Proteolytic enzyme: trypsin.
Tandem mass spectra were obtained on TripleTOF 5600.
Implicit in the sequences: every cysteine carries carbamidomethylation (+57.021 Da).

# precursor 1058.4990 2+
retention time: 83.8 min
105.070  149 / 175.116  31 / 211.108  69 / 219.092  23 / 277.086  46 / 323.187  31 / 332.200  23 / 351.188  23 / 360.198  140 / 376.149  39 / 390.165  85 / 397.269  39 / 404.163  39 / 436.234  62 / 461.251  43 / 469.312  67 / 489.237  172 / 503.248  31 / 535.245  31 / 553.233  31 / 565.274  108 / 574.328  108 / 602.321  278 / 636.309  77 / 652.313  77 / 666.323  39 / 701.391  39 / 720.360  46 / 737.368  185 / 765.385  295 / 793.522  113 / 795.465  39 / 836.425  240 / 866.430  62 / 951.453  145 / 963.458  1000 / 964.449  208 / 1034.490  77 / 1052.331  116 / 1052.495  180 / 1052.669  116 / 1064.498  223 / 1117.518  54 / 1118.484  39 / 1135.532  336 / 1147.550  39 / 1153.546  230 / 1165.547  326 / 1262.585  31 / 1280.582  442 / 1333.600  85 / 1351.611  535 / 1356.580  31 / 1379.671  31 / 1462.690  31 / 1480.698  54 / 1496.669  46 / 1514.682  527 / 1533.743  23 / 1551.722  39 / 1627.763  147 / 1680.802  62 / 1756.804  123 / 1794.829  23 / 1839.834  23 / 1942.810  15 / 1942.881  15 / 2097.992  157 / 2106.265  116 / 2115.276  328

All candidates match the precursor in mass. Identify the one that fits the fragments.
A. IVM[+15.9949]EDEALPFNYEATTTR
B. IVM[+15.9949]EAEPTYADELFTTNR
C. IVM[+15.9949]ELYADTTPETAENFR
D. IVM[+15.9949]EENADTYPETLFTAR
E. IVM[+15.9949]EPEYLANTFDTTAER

It's C: IVM[+15.9949]ELYADTTPETAENFR. Matched b and y ions: 5 for A, 5 for B, 24 for C, 5 for D and 5 for E.

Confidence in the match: very high, 99%
Identified fragments:
175.116  y1
436.234  y3
565.274  y4
636.309  y5
737.368  y6
963.458  y8
1064.498  y9
1165.547  y10
1280.582  y11
1351.611  y12
1514.682  y13
1627.763  y14
1756.804  y15
360.198  b3
489.237  b4
602.321  b5
765.385  b6
836.425  b7
951.453  b8
1052.495  b9
1153.546  b10
1480.698  b13
1551.722  b14
1794.829  b16
1147.550  y10-H2O
1262.585  y11-H2O
1333.600  y12-H2O
1496.669  y13-H2O
1839.834  y16-CH4SO
701.391  b6-CH4SO
1034.490  b9-H2O
1135.532  b10-H2O
1462.690  b13-H2O
1533.743  b14-H2O
332.200  a3
574.328  a5
277.086  M[+15.9949]E internal
553.233  M[+15.9949]ELY internal